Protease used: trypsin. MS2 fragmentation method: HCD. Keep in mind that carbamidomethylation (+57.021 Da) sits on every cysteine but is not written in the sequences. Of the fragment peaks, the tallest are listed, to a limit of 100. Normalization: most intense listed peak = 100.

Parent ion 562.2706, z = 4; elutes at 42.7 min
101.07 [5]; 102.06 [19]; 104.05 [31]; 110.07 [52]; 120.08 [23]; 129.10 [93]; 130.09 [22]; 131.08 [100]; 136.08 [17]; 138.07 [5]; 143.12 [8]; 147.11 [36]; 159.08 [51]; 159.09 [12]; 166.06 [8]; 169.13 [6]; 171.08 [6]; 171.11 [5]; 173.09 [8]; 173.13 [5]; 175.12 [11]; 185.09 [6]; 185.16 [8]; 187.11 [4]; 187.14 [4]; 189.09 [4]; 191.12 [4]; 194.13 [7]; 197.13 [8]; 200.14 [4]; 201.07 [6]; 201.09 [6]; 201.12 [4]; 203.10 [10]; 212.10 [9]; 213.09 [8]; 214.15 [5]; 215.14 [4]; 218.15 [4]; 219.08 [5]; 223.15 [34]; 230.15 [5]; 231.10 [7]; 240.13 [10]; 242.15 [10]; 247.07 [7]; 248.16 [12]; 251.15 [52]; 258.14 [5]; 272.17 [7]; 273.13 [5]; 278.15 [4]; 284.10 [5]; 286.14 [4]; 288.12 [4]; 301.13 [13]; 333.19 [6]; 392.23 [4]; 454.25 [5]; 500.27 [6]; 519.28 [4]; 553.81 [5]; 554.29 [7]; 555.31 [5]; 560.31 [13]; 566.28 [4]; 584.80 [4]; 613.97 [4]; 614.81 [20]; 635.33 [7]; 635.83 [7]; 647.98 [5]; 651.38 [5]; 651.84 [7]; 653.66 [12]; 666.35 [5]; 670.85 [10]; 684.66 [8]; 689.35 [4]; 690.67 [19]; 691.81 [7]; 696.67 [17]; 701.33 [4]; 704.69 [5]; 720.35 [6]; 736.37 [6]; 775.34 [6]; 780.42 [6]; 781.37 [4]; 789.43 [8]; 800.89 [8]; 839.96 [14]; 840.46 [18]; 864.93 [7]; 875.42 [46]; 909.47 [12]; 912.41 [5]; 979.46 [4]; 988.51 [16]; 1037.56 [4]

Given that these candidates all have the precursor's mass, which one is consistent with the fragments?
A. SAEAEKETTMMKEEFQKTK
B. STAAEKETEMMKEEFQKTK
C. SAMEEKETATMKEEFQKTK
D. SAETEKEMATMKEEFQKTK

Option D.

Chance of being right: 0.99
What each peak is: 147.11 is y1, 248.16 is y2, 651.38 is y5, 780.42 is y6, 909.47 is y7, 1037.56 is y8, 519.28 is y8++, 584.80 is y9++, 635.33 is y10++, 670.85 is y11++, 736.37 is y12++, 800.89 is y13++, 864.93 is y14++, 653.66 is y16+++, 696.67 is y17+++, 720.35 is y18+++, 159.08 is b2, 288.12 is b3, 775.34 is b7, 129.10 is y1-H2O, 130.09 is y1-NH3, 230.15 is y2-H2O, 131.08 is a2, 101.07 is imm Q, 102.06 is imm E, 104.05 is imm M, 120.08 is imm F, 635.83 is y10++ 13C